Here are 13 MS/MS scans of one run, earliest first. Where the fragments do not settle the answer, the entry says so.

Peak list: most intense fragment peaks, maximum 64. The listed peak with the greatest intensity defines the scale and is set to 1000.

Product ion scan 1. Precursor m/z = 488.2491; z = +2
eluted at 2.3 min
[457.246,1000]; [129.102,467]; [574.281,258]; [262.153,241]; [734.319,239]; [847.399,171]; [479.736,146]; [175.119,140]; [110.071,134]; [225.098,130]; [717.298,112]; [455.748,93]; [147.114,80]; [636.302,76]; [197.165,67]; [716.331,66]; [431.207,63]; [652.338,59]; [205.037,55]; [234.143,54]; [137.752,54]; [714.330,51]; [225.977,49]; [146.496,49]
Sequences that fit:
1. KIC(+57.02)PENSK: 0.95
Modified residues: carbamidomethylation on C3
Explained peaks: 129.102: y(1)-18 | 147.114: y(1) | 234.143: y(2) | 479.736: parent-17^2 | 574.281: y(5) | 717.298: y(6)-17 | 734.319: y(6) | 847.399: y(7)

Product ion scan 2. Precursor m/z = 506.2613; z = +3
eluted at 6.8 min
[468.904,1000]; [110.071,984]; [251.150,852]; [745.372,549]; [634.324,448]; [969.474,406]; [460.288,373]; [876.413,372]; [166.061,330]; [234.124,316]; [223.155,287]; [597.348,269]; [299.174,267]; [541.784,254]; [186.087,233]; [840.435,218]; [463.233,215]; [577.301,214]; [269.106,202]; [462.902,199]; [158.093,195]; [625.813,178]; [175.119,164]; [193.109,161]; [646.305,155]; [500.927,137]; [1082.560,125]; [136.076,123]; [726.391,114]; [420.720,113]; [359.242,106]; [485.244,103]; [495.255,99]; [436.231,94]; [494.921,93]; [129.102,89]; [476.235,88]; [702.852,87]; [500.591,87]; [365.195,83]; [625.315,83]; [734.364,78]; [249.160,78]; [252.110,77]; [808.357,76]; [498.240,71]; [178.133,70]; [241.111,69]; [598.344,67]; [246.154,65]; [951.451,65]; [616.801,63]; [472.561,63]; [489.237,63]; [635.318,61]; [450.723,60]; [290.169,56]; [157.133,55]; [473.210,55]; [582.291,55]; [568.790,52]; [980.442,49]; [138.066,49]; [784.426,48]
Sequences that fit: unidentified

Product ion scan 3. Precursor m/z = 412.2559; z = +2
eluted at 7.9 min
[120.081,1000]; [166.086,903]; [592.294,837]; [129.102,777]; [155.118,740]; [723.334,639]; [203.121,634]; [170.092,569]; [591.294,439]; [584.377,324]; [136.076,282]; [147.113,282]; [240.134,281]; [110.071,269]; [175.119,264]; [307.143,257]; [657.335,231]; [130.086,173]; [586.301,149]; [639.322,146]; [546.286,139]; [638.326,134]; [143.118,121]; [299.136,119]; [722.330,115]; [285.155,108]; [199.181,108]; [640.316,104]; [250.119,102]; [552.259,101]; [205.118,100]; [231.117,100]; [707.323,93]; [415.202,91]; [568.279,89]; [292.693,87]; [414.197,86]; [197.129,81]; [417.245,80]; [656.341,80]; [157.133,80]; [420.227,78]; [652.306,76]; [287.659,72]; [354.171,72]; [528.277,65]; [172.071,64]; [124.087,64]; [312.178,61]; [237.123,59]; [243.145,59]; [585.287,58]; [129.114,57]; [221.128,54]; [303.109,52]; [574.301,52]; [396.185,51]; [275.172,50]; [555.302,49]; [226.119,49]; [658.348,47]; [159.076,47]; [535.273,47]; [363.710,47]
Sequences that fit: none found

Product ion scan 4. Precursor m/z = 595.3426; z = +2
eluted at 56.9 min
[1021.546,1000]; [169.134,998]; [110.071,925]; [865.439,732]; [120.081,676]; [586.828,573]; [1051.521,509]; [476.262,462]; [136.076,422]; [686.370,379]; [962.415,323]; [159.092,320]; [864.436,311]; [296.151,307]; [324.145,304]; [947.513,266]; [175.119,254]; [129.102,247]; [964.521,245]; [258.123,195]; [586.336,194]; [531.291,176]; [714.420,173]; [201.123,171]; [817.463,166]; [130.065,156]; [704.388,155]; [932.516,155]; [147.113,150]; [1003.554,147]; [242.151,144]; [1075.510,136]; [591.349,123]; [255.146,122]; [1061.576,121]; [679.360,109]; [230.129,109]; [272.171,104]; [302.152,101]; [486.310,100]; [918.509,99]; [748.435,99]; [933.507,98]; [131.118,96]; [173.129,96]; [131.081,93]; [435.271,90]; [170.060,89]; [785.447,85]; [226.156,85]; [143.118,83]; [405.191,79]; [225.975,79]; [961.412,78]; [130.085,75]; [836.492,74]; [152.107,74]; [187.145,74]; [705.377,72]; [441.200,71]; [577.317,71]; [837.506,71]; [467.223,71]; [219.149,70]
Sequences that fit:
1. KQDKLTGFPR: 0.60
Explained peaks: 120.081: Imm-F | 175.119: y(1) | 255.146: y(2)-17 | 272.171: y(2) | 302.152: int(GFP) | 476.262: y(4) | 531.291: y(9)^2 | 577.317: y(5) | 586.336: parent-18^2 | 586.828: parent-17^2 | 714.420: b(6) | 918.509: b(8) | 933.507: y(8) | 1061.576: y(9)
Probable co-eluting peptide: WAFVPEVDVK, charge 2, m/z 595.32; its peaks: 147.113: y(1) | 258.123: b(2) | 405.191: b(3) | 686.370: y(6) | 785.447: y(7) | 932.516: y(8) | 1003.554: y(9)

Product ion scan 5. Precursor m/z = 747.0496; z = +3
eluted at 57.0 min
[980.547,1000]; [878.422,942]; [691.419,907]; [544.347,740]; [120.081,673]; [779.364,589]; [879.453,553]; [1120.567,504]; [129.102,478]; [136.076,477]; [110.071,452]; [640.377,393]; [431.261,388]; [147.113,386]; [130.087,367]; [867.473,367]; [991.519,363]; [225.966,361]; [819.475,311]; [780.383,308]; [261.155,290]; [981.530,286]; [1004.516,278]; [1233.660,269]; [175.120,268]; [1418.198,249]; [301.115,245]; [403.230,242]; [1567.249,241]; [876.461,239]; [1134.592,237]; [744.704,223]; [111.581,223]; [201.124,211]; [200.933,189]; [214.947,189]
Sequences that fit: no reliable match

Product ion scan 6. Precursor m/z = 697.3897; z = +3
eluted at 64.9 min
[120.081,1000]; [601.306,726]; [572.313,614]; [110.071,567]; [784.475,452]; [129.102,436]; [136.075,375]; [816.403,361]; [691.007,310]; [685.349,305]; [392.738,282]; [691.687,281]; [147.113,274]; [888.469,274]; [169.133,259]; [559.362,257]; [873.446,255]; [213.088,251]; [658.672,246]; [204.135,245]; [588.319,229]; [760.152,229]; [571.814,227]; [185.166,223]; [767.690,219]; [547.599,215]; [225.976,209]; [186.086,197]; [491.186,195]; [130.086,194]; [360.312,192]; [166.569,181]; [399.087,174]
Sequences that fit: none found

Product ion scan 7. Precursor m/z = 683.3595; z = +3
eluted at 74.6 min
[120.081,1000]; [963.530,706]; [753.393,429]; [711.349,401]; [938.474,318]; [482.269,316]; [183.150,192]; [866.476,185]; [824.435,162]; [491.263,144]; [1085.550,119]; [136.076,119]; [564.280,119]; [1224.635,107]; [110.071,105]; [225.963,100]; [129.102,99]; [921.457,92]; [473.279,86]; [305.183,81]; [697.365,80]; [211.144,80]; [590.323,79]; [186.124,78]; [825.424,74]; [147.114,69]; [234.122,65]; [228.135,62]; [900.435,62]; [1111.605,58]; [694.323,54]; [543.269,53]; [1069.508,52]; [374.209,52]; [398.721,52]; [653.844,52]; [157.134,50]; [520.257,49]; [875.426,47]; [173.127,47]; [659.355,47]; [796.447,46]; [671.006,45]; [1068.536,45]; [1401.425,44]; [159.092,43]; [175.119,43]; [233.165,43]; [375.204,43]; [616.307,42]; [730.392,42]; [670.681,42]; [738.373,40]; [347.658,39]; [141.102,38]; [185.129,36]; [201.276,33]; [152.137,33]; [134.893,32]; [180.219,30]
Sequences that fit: no confident match

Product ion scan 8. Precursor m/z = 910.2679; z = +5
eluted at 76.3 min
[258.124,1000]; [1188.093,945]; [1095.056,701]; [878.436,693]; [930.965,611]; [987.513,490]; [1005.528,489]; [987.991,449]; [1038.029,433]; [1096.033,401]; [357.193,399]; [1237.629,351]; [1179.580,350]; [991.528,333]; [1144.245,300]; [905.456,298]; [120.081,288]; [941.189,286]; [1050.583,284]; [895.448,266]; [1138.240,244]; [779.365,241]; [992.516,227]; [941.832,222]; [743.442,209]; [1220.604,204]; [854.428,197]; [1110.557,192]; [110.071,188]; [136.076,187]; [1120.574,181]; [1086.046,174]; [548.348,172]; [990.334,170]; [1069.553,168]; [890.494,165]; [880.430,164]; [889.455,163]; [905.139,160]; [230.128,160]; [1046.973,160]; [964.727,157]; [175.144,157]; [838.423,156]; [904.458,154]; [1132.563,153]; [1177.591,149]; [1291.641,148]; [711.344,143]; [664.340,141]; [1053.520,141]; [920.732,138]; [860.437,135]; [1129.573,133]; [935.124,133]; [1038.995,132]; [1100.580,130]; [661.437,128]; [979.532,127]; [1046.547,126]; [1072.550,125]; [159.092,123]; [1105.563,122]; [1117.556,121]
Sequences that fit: unassigned

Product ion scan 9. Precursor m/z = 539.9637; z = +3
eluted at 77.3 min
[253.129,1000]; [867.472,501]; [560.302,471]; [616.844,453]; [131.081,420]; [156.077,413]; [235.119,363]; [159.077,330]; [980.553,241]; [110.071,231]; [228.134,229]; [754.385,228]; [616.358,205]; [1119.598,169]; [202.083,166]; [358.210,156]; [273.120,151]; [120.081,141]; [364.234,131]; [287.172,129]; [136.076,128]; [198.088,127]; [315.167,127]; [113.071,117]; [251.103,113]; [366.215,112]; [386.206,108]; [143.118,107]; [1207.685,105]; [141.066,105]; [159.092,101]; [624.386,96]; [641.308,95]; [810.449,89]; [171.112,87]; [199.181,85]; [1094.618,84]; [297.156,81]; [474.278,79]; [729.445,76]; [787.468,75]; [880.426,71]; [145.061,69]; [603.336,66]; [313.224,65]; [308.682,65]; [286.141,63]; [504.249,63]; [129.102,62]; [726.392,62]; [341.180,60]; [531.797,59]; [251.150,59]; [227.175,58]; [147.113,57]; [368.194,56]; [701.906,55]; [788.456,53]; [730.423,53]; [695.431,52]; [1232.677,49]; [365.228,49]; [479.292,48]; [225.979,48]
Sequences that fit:
1. SAQVIGRDRLVEM(+15.99)K: 0.70
Explained peaks: 129.102: y(1)-18 | 131.081: a(2) | 141.066: b(2)-18 | 147.113: y(1) | 159.077: b(2) | 358.210: a(4) | 368.194: b(4)-18 | 386.206: b(4) | 504.249: y(4)-18 | 531.797: y(8)^2 | 560.302: y(9)^2 | 616.844: y(10)^2 | 1119.598: y(9) | 1232.677: y(10)

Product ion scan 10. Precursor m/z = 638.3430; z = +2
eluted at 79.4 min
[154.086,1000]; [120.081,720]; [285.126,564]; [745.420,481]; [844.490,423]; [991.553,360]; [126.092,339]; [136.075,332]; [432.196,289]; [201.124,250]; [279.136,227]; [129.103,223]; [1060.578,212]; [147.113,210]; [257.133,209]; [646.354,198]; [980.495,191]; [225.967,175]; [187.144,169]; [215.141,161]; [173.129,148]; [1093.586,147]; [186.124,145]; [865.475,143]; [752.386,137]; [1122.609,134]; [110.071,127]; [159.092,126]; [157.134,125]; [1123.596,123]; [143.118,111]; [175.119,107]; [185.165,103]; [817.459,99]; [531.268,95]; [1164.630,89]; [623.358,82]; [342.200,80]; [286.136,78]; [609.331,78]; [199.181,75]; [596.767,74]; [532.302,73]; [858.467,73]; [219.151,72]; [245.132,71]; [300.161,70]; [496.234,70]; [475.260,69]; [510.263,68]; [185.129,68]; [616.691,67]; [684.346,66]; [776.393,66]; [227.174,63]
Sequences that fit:
1. LSAC(+57.02)VSPSLSVR: 0.50
Explained peaks: 173.129: a(2) | 175.119: y(1) | 201.124: b(2) | 432.196: b(4) | 531.268: b(5) | 745.420: y(7) | 844.490: y(8)

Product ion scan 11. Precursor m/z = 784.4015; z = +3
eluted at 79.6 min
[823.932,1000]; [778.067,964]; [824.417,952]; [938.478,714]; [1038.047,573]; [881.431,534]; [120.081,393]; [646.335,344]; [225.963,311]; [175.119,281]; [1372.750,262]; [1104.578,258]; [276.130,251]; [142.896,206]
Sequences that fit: unknown

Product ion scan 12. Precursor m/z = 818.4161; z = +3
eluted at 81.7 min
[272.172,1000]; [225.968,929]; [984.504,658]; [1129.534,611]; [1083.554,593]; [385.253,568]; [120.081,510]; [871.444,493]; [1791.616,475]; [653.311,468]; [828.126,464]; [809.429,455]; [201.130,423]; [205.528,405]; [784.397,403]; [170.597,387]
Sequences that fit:
1. TPEELTILGEIQEEEDEILPR: 0.90
Modified residues: none
Protein match: Chloride channel protein (clcn6, A0A8D3CKX9)
Protein positions: 21-41
Explained peaks: 272.172: y(2) | 385.253: y(3) | 653.311: b(6)-18 | 784.397: b(7) | 871.444: y(7) | 1083.554: b(10) | 1129.534: y(9)

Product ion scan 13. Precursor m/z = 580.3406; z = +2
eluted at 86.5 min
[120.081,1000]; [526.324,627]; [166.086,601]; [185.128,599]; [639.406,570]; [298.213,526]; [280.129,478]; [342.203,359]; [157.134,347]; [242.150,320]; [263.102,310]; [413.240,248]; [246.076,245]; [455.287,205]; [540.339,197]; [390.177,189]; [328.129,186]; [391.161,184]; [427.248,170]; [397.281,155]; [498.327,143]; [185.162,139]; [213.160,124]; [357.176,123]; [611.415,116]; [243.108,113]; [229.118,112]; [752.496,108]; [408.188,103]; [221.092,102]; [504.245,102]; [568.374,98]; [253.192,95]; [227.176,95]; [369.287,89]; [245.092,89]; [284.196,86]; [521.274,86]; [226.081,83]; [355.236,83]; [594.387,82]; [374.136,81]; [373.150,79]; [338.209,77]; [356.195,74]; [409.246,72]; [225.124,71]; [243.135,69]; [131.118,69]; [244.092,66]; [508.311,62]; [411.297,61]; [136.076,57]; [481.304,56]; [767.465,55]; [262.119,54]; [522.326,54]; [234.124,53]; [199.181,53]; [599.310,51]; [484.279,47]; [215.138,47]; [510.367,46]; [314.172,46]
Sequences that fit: no reliable match

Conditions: The specimen is from Scophthalmus maximus. Liver homogenised in sucrose buffer, lipid droplets purified by ultracentrifugation and washing, proteins extracted; 4D label-free LC-MS/MS on Q Exactive HF. Recorded for this sample: material: liver lipid droplets; time: 48 hours post-injection; treatment: PBS injection (control). The proteins had been digested by trypsin. The instrument in this experiment was Q Exactive HF; ions were fragmented by HCD.